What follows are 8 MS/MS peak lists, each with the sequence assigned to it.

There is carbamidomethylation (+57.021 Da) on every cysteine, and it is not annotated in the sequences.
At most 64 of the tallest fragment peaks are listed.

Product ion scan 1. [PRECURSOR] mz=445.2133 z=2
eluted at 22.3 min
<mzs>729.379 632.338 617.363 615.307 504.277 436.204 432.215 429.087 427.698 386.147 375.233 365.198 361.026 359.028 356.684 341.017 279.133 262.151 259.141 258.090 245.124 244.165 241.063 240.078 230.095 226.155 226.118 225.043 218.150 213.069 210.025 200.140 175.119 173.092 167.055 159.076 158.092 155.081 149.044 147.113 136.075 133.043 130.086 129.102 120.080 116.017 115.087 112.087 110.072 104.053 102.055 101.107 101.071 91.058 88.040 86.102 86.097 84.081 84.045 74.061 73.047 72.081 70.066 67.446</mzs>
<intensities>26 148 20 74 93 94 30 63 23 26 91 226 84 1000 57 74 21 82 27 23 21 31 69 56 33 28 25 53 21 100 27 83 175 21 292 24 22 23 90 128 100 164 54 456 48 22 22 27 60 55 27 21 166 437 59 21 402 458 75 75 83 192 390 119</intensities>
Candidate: CPQELSR
Chance of being right: 99%
Molecular formula: C35H60N12O13S
Backbone bonds with an ion: 6 of 6
Measured neutral mass: 888.412 Da
Ion assignments: 70.066 imm. P | 84.045 imm. E-18 | 86.097 imm. L/I | 101.071 imm. Q | 102.055 imm. E | 112.087 imm. R-17 | 133.043 a1 | 158.092 y1-17 | 175.119 y1 | 230.095 a2 | 240.078 b2-18 | 245.124 y2-17 | 258.090 b2 | 262.151 y2 | 356.684 y6-17^2 | 365.198 y6^2 | 375.233 y3 | 386.147 b3 | 436.204 precursor-18^2 | 504.277 y4 | 615.307 y5-17 | 632.338 y5 | 729.379 y6

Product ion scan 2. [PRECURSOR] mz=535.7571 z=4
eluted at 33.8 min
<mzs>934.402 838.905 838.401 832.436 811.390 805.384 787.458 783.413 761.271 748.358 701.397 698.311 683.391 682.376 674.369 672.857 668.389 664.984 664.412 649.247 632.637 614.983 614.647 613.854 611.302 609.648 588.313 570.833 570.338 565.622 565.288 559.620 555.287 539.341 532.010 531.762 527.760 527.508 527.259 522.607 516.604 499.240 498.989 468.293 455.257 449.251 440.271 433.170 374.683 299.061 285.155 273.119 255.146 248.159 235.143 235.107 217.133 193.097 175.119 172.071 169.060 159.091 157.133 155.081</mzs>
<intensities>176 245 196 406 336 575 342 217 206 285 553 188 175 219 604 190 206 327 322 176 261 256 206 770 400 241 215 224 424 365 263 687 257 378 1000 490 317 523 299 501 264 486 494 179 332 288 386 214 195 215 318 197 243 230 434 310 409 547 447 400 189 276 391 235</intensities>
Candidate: FPGYDSESKEFNAEVHRK
Chance of being right: 90%
Molecular formula: C95H138N26O31
Backbone bonds with an ion: 9 of 17
Measured neutral mass: 2138.999 Da
Ion assignments: 217.133 a2 | 285.155 y7^3 | 440.271 y3 | 498.989 y17^4 | 499.240 y17^4 13C | 539.341 y4 | 565.288 y9^2 | 632.637 y16^3 | 664.984 y17^3 | 668.389 y5 | 672.857 y11^2 | 838.401 y14^2 | 838.905 y14^2 13C

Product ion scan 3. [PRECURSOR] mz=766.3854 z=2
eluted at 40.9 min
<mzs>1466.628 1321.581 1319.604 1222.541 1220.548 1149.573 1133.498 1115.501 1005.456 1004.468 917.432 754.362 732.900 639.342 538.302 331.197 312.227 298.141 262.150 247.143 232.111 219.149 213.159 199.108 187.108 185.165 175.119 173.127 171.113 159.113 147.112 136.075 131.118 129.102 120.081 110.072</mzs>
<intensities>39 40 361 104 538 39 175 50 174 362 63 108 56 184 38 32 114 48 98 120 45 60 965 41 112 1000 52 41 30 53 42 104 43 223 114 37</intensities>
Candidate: LVVSESYDTYISR
Chance of being right: 99%
Molecular formula: C68H106N16O24
Backbone bonds with an ion: 10 of 12
Measured neutral mass: 1530.756 Da
Ion assignments: 136.075 imm. Y | 159.113 internal VS-28 | 175.119 y1 | 185.165 a2 | 187.108 internal VS | 213.159 b2 | 262.150 y2 | 312.227 b3 | 538.302 y4 | 639.342 y5 | 754.362 y6 | 917.432 y7 | 1004.468 y8 | 1115.501 y9-18 | 1133.498 y9 | 1220.548 y10 | 1319.604 y11

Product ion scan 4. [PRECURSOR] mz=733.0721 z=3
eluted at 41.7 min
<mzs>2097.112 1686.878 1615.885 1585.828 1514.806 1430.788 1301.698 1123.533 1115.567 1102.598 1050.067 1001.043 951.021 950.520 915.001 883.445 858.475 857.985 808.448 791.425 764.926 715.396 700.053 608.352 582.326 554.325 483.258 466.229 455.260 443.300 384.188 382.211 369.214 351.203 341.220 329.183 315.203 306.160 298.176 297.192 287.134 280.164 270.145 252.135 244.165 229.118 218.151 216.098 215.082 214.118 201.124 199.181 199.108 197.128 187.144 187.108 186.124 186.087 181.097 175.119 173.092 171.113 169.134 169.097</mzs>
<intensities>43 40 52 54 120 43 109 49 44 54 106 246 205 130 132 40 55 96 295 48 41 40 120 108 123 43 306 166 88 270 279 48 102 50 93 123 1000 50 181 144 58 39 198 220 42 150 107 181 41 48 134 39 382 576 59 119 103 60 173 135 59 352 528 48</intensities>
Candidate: VPTANVSVVDLTCRLEKPAK
Chance of being right: 99%
Molecular formula: C95H165N27O30S
Backbone bonds with an ion: 13 of 19
Measured neutral mass: 2196.194 Da
Ion assignments: 169.097 internal PA | 169.134 a2 | 171.113 internal PT-28 | 173.092 internal TA | 181.097 internal PT-18 | 186.087 internal AN | 186.124 internal NV-28 | 187.108 internal VS | 197.128 b2 | 199.108 internal PT | 201.124 y2-17 | 214.118 internal NV | 218.151 y2 | 229.118 internal DL | 252.135 internal PTA-18 | 270.145 internal PTA | 280.164 b3-18 | 287.134 internal TAN | 297.192 y3-18 | 298.176 b3 | 315.203 y3 | 341.220 a4 | 351.203 b4-18 | 369.214 b4 | 384.188 internal PTAN | 443.300 y4 | 455.260 a5 | 466.229 b5-17 | 483.258 b5 | 554.325 y5-18 | 582.326 b6 | 608.352 y10^2 | 700.053 y19^3 | 715.396 y12^2 | 764.926 y13^2 | 808.448 y14^2 | 857.985 y15^2 | 915.001 y16^2 | 950.520 y17^2 | 951.021 y17^2 13C | 1001.043 y18^2 | 1102.598 y9 | 1615.885 y14

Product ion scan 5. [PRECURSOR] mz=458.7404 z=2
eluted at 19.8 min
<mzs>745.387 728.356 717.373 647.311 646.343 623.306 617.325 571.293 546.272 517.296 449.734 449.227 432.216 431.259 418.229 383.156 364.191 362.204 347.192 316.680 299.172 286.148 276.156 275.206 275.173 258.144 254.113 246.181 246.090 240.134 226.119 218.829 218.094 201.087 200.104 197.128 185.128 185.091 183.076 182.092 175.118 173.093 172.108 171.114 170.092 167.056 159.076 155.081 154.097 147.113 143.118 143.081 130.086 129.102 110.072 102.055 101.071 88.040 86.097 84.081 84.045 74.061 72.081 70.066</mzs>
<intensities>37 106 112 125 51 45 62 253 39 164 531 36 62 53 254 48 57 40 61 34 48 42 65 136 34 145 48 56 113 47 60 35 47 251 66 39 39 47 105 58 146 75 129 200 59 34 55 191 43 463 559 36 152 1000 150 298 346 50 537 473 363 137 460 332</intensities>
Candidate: QAAEVAAEK
Chance of being right: 99%
Molecular formula: C38H65N11O15
Backbone bonds with an ion: 7 of 8
Measured neutral mass: 915.466 Da
Ion assignments: 72.081 imm. V | 84.045 imm. E-18 | 84.081 imm. K-17 | 101.071 a1 | 102.055 imm. E | 129.102 y1-18 | 130.086 y1-17 | 147.113 y1 | 172.108 a2 | 182.092 b2-18 | 183.076 b2-17 | 200.104 b2 | 254.113 b3-17 | 258.144 y2-18 | 276.156 y2 | 347.192 y3 | 383.156 b4-17 | 418.229 y4 | 449.734 precursor-18^2 | 517.296 y5 | 623.306 b7-18 | 646.343 y6 | 717.373 y7

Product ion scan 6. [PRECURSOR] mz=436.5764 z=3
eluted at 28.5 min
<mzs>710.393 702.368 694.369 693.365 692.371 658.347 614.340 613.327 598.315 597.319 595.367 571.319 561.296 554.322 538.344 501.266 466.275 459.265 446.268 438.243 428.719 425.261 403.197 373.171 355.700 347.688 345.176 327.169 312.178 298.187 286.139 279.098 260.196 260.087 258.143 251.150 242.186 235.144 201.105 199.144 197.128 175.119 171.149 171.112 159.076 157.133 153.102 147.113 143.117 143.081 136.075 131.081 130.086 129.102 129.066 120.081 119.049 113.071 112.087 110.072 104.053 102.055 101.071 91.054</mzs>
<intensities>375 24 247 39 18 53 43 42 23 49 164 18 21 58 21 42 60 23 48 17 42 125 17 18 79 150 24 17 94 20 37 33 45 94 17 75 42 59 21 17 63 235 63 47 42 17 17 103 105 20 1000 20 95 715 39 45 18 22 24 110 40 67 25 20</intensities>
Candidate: LKSDGIPMYKR
Chance of being right: 99%
Molecular formula: C58H98N16O16S
Backbone bonds with an ion: 7 of 10
Measured neutral mass: 1306.707 Da
Ion assignments: 104.053 imm. M | 112.087 imm. R-17 | 136.075 imm. Y | 175.119 y1 | 242.186 b2 | 260.087 internal SDG | 286.139 internal DGI | 327.169 y8^3 | 347.688 y5^2 | 373.171 internal SDGI | 466.275 y3 | 501.266 b5 | 597.319 y4 | 694.369 y5

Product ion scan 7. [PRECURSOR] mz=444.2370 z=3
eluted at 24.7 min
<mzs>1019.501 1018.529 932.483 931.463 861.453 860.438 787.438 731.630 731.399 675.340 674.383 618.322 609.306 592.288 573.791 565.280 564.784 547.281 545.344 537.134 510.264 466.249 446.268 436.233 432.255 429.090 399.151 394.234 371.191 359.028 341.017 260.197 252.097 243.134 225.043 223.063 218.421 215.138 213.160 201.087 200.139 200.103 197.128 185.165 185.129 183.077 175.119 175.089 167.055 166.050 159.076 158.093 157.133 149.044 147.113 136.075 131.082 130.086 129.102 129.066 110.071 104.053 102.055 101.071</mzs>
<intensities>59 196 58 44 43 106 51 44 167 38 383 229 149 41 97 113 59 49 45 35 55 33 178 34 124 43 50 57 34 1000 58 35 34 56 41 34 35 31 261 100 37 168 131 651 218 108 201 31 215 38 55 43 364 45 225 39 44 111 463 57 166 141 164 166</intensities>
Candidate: IAQSAELADREK
Chance of being right: 99%
Molecular formula: C55H95N17O21
Backbone bonds with an ion: 10 of 11
Measured neutral mass: 1329.689 Da
Ion assignments: 101.071 imm. Q | 102.055 imm. E | 129.102 y1-18 | 130.086 y1-17 | 147.113 y1 | 157.133 a2 | 185.129 b2 | 432.255 y3 | 466.249 y8^2 | 547.281 y4 | 564.784 y10-18^2 | 565.280 y10-17^2 | 573.791 y10^2 | 609.306 y11^2 | 618.322 y5 | 731.399 y6 | 860.438 y7 | 1018.529 y9

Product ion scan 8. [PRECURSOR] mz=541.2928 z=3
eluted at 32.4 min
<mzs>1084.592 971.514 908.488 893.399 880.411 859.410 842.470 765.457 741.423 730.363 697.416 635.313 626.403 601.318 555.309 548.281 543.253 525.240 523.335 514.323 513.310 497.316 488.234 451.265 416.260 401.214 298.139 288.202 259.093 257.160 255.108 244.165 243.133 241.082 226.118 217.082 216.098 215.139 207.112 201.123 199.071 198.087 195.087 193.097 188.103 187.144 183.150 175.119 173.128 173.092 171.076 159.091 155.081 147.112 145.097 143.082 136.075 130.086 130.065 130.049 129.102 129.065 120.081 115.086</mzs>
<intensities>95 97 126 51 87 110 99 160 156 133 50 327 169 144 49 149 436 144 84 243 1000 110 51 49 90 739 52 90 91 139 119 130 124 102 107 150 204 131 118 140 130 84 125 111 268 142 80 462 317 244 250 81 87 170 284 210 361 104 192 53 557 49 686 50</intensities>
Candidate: NTGHKIETDLPQIR
Chance of being right: 99%
Molecular formula: C69H116N22O23
Backbone bonds with an ion: 10 of 13
Measured neutral mass: 1620.857 Da
Ion assignments: 175.119 y1 | 188.103 a2 | 198.087 b2-18 | 199.071 b2-17 | 216.098 b2 | 255.108 b3-18 | 257.160 y4^2 | 288.202 y2 | 416.260 y3 | 513.310 y4 | 626.403 y5 | 741.423 y6 | 842.470 y7 | 971.514 y8 | 1084.592 y9

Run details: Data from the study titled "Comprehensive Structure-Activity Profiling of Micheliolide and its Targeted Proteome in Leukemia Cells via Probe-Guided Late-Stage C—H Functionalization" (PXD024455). organism=Homo sapiens. Digestion was done with trypsin. Tandem mass spectra were obtained on Q Exactive Plus by means of HCD fragmentation.